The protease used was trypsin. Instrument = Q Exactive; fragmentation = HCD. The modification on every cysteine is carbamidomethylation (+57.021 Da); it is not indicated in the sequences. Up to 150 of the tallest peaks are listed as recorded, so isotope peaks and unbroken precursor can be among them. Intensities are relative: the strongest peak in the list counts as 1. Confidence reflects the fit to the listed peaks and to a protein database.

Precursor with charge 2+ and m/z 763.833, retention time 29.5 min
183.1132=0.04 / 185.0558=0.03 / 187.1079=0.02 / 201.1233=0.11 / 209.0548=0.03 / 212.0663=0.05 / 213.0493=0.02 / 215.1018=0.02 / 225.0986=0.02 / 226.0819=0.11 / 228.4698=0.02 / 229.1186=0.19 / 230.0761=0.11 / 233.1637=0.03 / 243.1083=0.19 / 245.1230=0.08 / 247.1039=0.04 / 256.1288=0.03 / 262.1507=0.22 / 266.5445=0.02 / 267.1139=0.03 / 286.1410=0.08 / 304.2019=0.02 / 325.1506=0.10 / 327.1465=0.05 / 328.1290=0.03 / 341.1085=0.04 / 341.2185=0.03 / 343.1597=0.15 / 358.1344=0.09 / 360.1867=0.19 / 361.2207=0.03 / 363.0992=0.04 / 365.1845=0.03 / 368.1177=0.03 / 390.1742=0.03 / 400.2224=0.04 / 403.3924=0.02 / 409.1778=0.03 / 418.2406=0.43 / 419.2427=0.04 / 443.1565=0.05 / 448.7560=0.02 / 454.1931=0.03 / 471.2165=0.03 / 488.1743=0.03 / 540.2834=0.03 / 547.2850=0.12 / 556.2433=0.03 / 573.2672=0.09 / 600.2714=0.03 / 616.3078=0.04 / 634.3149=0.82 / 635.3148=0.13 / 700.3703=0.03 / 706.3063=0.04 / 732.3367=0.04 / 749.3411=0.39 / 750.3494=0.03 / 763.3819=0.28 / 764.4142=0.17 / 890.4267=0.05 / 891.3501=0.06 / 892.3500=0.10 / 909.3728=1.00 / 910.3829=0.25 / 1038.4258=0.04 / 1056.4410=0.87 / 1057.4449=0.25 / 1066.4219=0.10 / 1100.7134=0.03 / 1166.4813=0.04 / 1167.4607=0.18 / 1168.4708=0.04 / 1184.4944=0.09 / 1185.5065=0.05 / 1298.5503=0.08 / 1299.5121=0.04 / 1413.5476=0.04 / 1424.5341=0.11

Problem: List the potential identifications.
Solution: LDNQFCDSEGVSR (firm, 99%)

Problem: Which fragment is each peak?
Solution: {"187.1079": "VS internal", "201.1233": "a2", "229.1186": "b2", "230.0761": "DN internal", "243.1083": "NQ internal", "245.1230": "y2-NH3", "262.1507": "y2", "286.1410": "EGV internal", "325.1506": "b3-H2O", "343.1597": "b3", "358.1344": "DNQ internal", "361.2207": "y3", "363.0992": "CDS internal", "390.1742": "NQF internal", "400.2224": "y4-H2O", "418.2406": "y4", "419.2427": "y4 isotope", "454.1931": "b4-NH3", "471.2165": "b4", "547.2850": "y5", "600.2714": "b5-H2O", "616.3078": "y6-H2O", "634.3149": "y6", "635.3148": "y6 isotope", "749.3411": "y7", "750.3494": "y7 isotope", "891.3501": "y8-H2O", "892.3500": "y8-NH3", "909.3728": "y8", "910.3829": "y8 isotope", "1038.4258": "y9-H2O", "1056.4410": "y9", "1057.4449": "y9 isotope", "1166.4813": "y10-H2O", "1167.4607": "y10-NH3", "1168.4708": "y10-NH3 isotope", "1184.4944": "y10", "1185.5065": "y10 isotope", "1298.5503": "y11", "1413.5476": "y12"}

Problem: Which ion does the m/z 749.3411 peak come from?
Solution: The ion observed at m/z 749.3411 is y7. It represents the last 7 residues (DSEGVSR), charge 1+.

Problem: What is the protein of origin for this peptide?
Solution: Paraflagellar rod component (LMXM_32_0610, E9B3P3), residues 64 to 76.